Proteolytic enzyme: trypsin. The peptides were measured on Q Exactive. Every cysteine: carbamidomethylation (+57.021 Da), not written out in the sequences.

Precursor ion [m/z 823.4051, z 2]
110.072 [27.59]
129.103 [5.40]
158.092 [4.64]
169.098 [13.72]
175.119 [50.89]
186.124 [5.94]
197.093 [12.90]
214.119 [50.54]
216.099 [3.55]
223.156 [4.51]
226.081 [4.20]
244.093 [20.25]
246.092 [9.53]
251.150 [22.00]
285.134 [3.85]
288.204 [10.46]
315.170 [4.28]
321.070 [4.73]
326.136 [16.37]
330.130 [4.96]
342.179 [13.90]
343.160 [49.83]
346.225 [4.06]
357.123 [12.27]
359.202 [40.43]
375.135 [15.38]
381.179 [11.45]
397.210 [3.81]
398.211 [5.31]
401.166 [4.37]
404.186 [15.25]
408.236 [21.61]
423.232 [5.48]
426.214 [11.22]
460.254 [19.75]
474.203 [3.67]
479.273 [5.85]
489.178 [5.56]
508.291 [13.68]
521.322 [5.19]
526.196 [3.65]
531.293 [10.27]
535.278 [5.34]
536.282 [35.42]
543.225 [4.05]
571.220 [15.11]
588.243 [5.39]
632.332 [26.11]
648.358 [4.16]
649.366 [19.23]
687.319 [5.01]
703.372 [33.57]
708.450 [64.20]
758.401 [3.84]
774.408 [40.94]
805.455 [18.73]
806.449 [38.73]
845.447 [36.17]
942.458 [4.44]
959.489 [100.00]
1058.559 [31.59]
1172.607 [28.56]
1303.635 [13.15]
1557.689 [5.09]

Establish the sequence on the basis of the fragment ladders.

At charge 2+, a precursor m/z of 823.4051 gives a neutral mass of 1644.796 Da.

y-ion series, C-terminus onward, starting at 19.018 (water plus a proton):
y1 175.119: +156.101 = R
y3 359.202: +184.083 = a gap that may be P + S (this step gives no order)
y4 460.254: +101.052 = T
y5 531.293: +71.039 = A
y6 632.332: +101.039 = T
y7 703.372: +71.040 = A
y8 774.408: +71.036 = A
y9 845.447: +71.039 = A
y10 959.489: +114.042 = N
y11 1058.559: +99.070 = V
y12 1172.607: +114.048 = N
y13 1303.635: +131.028 = M
From the last y ion to the whole peptide (MH+): 342.17 = a gap that may be R + W (this step gives no order)

Series: b; read from: N-terminus; start: a proton (1.007):
b2 214.119: +213.112 = a gap that may be G + R, or N + V (this step gives no order)
b3 343.160: +129.041 = E
b4 474.203: +131.043 = M
b5 588.243: +114.040 = N
b6 687.319: +99.076 = V

The steps fix [gap 213.112]EMNVNAAATAT[gap 184.083]R, where a mass stands for residues that they leave open.

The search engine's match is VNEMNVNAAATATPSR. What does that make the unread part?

213.112 = VN (calculated 213.111)
184.083 = PS (calculated 184.085)
The peptide's calculated mass is 1644.789 Da.

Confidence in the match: 0.99
Annotation: 959.489 -> y10; 175.119 -> y1; 214.119 -> b2; 343.160 -> b3; 774.408 -> y8; 359.202 -> y3; 845.447 -> y9; 703.372 -> y7; 1058.559 -> y11; 1172.607 -> y12; 632.332 -> y6; 244.093 -> NE internal; 460.254 -> y4; 326.136 -> b3-NH3; 375.135 -> NEM internal; 571.220 -> b5-NH3; 342.179 -> y3-NH3; 1303.635 -> y13; 197.093 -> b2-NH3; 357.123 -> NEM-H2O internal; 531.293 -> y5; 246.092 -> MN internal; 186.124 -> a2; 489.178 -> NEMN internal; 423.232 -> y9 2+; 588.243 -> b5; 687.319 -> b6; 158.092 -> y1-NH3; 942.458 -> y10-NH3; 315.170 -> a3; 226.081 -> NE-H2O internal; 474.203 -> b4; 216.099 -> NE-CO internal